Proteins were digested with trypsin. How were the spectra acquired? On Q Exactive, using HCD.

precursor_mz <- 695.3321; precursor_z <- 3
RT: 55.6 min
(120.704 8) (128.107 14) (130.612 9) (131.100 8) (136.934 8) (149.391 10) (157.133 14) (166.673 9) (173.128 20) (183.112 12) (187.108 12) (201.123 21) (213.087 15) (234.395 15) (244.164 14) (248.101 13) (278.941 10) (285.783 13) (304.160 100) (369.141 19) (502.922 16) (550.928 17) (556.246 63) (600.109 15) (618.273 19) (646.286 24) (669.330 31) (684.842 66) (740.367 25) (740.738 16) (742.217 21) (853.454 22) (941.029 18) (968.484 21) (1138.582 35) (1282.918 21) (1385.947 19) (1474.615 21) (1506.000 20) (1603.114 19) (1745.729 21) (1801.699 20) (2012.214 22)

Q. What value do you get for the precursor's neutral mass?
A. 2082.974 Da, the result of (m/z minus 1.00728) times 3.

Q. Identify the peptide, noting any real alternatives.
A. VTEEQETEGLDLALHDER
Est. probability: 99%
Next best: none found

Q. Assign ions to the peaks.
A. 304.16 (y2), 556.25 (y4), 669.33 (y5), 740.37 (y6), 853.45 (y7), 968.48 (y8), 1138.58 (y10), 684.84 (y12(2+)), 201.12 (b2), 183.11 (b2-18), 173.13 (a2)

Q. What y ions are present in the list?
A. y2, y4, y5, y6, y7, y8, y10 and y12.

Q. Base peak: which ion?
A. m/z 304.160 corresponds to y2, i.e. the last 2 residues (ER), charge 1+.

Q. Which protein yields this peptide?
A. Ammonium transporter (THSYN_00360, A0A2K8U1W6), residues 419 to 436.